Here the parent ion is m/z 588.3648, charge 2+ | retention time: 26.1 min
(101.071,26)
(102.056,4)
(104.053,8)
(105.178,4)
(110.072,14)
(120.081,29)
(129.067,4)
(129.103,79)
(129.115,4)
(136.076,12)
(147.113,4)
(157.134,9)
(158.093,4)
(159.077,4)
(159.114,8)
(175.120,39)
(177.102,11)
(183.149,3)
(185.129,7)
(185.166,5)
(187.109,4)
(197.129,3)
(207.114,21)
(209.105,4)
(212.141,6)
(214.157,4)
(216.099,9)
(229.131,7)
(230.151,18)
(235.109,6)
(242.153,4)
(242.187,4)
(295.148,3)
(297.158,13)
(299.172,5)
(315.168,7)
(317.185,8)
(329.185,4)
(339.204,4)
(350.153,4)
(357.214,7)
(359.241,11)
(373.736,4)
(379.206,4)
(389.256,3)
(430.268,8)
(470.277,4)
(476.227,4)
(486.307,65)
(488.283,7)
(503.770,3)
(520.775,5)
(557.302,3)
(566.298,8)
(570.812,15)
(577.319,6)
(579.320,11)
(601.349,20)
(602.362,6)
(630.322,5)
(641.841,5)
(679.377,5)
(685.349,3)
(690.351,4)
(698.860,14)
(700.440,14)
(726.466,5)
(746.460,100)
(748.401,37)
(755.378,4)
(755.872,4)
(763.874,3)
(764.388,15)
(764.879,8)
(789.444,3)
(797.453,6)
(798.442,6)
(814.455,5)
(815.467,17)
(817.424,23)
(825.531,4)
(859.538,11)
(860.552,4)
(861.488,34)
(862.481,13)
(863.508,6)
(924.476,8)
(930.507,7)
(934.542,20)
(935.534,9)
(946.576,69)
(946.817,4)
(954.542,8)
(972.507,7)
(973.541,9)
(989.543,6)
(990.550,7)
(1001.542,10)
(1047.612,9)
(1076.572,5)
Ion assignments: y1 (175.120), y3 (389.256), y6 (746.460), y6++ (373.736), y7 (859.538), y8 (946.576), b2 (230.151), b3 (317.185), b4 (430.268), y1-NH3 (158.093), b2-H2O (212.141), b3-H2O (299.172), imm F (120.081), imm R (129.115)
Putative peptide: TKSIPLFTLR
Match probability: 0.98
Modifications: none
Formula: C55H94N14O14
Calculated mass: 1174.7074 Da
Cleavages seen: 5 of 9
From protein: ABC transporter (DEACI_1323, A0A8S0X4A8)
Protein positions: 2-11
Observed mass: 1174.715 Da
Stretches of unproven order: T1-K2, P5-F7, T8-L9

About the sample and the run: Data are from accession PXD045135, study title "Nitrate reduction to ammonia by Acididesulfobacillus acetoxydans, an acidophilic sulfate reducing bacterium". The sample derives from Acididesulfobacillus acetoxydans. Proteolysis: trypsin. Measured on Orbitrap Exploris 480 (HCD).